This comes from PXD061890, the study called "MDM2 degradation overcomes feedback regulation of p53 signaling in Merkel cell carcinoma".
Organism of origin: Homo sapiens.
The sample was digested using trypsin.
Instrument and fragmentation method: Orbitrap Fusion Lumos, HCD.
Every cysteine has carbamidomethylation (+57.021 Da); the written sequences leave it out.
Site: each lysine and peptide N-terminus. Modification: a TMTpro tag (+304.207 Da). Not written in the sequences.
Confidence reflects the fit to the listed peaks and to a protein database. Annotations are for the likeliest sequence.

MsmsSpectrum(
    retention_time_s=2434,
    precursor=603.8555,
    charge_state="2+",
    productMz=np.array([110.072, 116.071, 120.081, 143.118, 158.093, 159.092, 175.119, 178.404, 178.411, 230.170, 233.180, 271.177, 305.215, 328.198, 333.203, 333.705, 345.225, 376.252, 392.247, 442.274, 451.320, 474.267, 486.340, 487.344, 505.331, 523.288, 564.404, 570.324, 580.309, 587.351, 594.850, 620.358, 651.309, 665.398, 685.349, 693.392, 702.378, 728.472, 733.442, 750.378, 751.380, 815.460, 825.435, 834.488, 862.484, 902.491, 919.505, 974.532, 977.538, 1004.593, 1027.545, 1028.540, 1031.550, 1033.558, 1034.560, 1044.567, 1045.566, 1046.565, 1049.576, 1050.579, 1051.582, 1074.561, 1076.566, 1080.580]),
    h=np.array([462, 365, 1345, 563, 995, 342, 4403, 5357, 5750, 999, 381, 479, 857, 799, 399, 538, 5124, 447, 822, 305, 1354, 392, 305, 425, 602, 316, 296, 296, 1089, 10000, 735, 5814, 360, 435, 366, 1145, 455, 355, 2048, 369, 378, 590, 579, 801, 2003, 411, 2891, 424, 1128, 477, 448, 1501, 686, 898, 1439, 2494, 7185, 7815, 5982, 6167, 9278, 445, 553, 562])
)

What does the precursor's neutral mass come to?
1205.696 Da, from (m/z − 1.00728) × 2.

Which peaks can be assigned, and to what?
175.119,y1 +R
345.225,y3 +GL
474.267,y4 +E
587.351,y5 +L
702.378,y6 +D
815.460,y7 +L
392.247,b1 +S
505.331,b2 +L
620.358,b3 +D
733.442,b4 +L
862.484,b5 +E
919.505,b6 +G
158.093,y1-NH3
271.177,y2-NH3
328.198,y3-NH3
570.324,y5-NH3
685.349,y6-NH3
834.488,a5
594.850,parent-H2O++
305.215,cleaved tag

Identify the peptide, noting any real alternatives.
{"SLDLEGLR": "99%"}

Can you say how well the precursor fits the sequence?
Error +2.0 ppm vs. calculated m/z 603.8543.